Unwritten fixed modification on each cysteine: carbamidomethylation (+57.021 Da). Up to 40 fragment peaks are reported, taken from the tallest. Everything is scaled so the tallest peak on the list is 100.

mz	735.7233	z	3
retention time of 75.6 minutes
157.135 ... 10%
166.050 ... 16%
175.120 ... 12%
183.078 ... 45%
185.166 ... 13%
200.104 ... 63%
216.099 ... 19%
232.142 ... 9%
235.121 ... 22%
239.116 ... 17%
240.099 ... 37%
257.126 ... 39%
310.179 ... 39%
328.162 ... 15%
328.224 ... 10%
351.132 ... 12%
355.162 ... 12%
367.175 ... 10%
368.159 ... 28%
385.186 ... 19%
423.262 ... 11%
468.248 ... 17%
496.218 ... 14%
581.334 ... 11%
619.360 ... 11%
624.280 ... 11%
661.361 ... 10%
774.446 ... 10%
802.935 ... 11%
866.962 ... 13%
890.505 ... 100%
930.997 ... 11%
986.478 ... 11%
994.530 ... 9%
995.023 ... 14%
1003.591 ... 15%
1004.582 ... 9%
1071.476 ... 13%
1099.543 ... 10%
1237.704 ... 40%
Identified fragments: 310.18 y2+, 423.26 y3+, 890.51 y7+, 1003.59 y8+, 1237.70 y10+, 619.36 y10++, 200.10 b2+, 328.16 b3+, 802.94 y13-NH3++, 866.96 y14-NH3++, 931.00 y15-NH3++, 994.53 y16-H2O++, 995.02 y16-NH3++, 183.08 b2-NH3+, 235.12 internal PH, 257.13 internal QQ, 355.16 internal PQE, 385.19 internal QQQ, 468.25 internal IPQE, 581.33 internal PQELL
Match: AQQQQQQQPHIPQELLYK
How sure: probable, 90%
Modified residues: none
Calculated monoisotopic mass: 2204.1338 Da
Precursor mass error: +6.5 ppm
Intensity explained: 65%
Backbone bonds with an ion: 7 of 17
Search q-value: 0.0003
Organism: Bombyx mori
Precursor neutral mass: 2204.148 Da
Order not fixed by the main ion series: A1-Q2, P9-H10, P12-L15, Y17-K18

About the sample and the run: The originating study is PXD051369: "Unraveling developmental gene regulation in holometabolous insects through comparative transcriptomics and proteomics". The sample derives from Bombyx mori. Experimental condition: material: whole animal; time: egg, freshly laid (white); stage: egg. The enzyme used for digestion was trypsin. For these measurements the instrument was Orbitrap Exploris 480 and fragmentation was done by HCD.